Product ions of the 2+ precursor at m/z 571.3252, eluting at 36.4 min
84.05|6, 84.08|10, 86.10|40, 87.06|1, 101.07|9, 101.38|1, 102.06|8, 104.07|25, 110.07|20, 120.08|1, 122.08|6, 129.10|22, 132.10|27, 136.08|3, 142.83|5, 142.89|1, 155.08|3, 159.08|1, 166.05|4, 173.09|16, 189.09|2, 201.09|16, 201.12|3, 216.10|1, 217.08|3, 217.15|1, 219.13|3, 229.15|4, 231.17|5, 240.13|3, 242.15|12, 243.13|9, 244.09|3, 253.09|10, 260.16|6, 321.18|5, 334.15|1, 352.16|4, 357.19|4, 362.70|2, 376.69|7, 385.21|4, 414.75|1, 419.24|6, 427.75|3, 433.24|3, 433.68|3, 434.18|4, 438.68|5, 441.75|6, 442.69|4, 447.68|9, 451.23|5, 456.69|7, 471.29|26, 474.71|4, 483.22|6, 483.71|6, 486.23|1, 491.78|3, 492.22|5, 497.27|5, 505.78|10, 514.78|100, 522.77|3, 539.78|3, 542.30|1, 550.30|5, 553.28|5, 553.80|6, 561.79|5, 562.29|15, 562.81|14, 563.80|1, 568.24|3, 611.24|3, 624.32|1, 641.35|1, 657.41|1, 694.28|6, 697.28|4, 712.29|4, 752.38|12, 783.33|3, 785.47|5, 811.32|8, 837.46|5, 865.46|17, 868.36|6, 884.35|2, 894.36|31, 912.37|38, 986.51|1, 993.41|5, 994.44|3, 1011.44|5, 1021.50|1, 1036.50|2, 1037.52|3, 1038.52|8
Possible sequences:
- AERQRQIQL | possible, 60%
- AERRQQLQL | possible, 40%
Precursor neutral mass: 1140.636 Da
Assignments (best match):
E-H2O immonium	84.05
L/I immonium	86.10
Q immonium	101.07
E immonium	102.06
y1	132.10
a2	173.09
b2	201.09
y2-H2O	242.15
y2-NH3	243.13
y2	260.16
b5 2+	321.18
b3	357.19
b6-NH3 2+	376.69
b6 2+	385.21
b7-NH3 2+	433.24
b7 2+	441.75
y7 2+	471.29
b8 2+	505.78
precursor-NH3 2+	562.81
b5-NH3	624.32
b5	641.35
y5	657.41
b6-NH3	752.38
b7-NH3	865.46

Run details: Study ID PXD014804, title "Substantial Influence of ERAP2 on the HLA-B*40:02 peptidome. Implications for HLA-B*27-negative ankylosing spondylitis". The sample was obtained from Homo sapiens. Recorded for this sample: strain: HMy2.C1R transfected with HLA-B*40:02; material: B lymphoblastoid cells; extract: HLA class I-bound peptides (W6/32 immunoaffinity, acid elution). Take into account that no protease digestion was applied to these peptides. Recorded with HCD fragmentation (instrument: Q Exactive).